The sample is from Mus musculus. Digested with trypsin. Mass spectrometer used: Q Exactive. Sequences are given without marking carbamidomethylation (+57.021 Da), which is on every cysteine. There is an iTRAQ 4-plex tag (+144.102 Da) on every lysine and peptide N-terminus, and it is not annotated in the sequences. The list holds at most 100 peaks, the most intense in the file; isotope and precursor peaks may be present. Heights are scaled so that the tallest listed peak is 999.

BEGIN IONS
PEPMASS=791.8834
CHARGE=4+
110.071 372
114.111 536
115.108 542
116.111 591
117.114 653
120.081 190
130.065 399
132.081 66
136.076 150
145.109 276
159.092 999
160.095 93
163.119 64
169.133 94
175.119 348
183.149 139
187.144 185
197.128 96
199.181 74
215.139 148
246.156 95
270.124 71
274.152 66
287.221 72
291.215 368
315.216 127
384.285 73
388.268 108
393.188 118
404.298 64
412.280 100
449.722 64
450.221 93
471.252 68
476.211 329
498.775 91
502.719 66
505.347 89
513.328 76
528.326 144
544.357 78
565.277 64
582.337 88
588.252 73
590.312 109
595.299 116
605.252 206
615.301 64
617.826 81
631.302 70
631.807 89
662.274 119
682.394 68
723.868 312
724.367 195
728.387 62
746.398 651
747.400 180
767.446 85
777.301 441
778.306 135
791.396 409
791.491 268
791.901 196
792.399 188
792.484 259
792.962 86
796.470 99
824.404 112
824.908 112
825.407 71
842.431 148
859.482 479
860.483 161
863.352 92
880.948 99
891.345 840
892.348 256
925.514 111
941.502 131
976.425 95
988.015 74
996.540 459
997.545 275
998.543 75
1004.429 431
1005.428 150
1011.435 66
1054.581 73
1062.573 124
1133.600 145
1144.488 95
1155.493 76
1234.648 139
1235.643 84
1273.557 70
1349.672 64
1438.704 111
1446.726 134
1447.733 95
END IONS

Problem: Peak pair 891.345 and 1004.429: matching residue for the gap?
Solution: The gap equals 113.084 and corresponds to leucine or isoleucine (L/I), which has a residue mass of 113.084.

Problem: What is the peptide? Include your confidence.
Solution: ESDEGDNLWTLLSNPDTHHIGVCALAR (0.99)

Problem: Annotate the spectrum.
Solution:
110.071	immonium H
114.111	tag reporter
115.108	tag reporter
116.111	tag reporter
117.114	tag reporter
145.109	tag ion
159.092	immonium W
160.095	immonium W iso1
175.119	y1
187.144	int. TL-CO
197.128	int. TL-H2O
215.139	int. TL
246.156	y2
274.152	b1
476.211	b3
498.775	y9^2
588.252	int. PDTHH
590.312	y5
605.252	b4
617.826	y11^2
662.274	b5
723.868	y13^2
724.367	y13^2 iso1
746.398	y7
747.400	y7 iso1
777.301	b6
778.306	b6 iso1
824.404	y15^2
824.908	y15^2 iso1
825.407	y15^2 iso2
859.482	y8
860.483	y8 iso1
863.352	a7
880.948	y16^2
891.345	b7
892.348	b7 iso1
988.015	y18^2
996.540	y9
997.545	y9 iso1
998.543	y9 iso2
1004.429	b8
1005.428	b8 iso1
1133.600	y10
1234.648	y11
1235.643	y11 iso1
1273.557	b10-H2O
1349.672	y12
1446.726	y13
1447.733	y13 iso1

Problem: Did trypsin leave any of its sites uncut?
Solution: Count: 0.

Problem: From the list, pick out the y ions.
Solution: y1, y2, y5, y7, y8, y9, y10, y11, y12, y13, y15, y16 and y18.